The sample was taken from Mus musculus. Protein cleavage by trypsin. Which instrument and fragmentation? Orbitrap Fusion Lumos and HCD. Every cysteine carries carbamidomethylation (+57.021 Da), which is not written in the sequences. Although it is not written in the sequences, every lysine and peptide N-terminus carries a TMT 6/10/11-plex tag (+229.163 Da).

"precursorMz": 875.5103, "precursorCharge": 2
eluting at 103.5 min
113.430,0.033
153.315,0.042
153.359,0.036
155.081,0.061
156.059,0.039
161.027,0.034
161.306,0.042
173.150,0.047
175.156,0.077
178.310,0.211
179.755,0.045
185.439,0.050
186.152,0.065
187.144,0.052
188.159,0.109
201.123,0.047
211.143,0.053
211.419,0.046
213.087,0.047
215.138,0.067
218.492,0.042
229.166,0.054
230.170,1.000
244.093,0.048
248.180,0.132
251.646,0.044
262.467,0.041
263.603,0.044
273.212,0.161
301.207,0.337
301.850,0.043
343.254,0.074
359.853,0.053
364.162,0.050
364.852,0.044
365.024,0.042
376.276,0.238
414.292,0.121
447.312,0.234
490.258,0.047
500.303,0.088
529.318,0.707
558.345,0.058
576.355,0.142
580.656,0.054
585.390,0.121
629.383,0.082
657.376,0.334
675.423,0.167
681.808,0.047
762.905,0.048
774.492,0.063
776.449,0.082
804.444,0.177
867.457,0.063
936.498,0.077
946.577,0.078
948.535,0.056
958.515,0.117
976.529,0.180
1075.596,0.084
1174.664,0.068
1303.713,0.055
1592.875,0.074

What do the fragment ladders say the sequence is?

With a charge of 2+, the precursor at m/z 875.5103 amounts to 1749.006 Da as a neutral molecule.

y-ion series, C-terminus onward, starting at 19.018 (water plus a proton):
y1 376.276: +357.258 = K(+229.16)
y2 447.312: +71.036 = A
y3 576.355: +129.043 = E
y4 675.423: +99.068 = V
y5 774.492: +99.069 = V
y7 946.577: +172.085 = a gap that fits A + T (order open)
Last y ion to whole peptide (MH+): 803.44 = residues not identified by this step

b series, read from the N-terminus, starting from a proton (1.007):
b1 301.207: +300.200 = A with the terminal +229.16
b2 414.292: +113.085 = L/I
b3 529.318: +115.026 = D
b4 657.376: +128.058 = Q
b5 804.444: +147.068 = F
b7 976.529: +172.085 = a gap that fits A + T (order open)
b8 1075.596: +99.067 = V
b9 1174.664: +99.068 = V
b10 1303.713: +129.049 = E
Delta (MH+ - H2O - last b): 428.29 = a gap that fits A + K(+229.16) (order open)

Together the steps give ALDQF(172.085 Da)VVEAK, with each open stretch written as its mass. I and L are not distinguished.

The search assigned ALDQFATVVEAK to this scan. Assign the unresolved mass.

172.085 Da is AT, whose residues add up to 172.085.
The whole peptide comes to 1749.008 Da, against 1749.006 measured.

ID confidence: firm, 99%
Fragment matches: 376.276 [y1]; 447.312 [y2]; 576.355 [y3]; 675.423 [y4]; 774.492 [y5]; 946.577 [y7]; 301.207 [b1]; 414.292 [b2]; 529.318 [b3]; 657.376 [b4]; 804.444 [b5]; 976.529 [b7]; 1075.596 [b8]; 1174.664 [b9]; 1303.713 [b10]; 558.345 [y3-H2O]; 958.515 [b7-H2O]; 273.212 [a1]; 629.383 [a4]; 776.449 [a5]; 948.535 [a7]; 201.123 [TV internal]; 244.093 [DQ internal]; 230.170 [cleaved tag]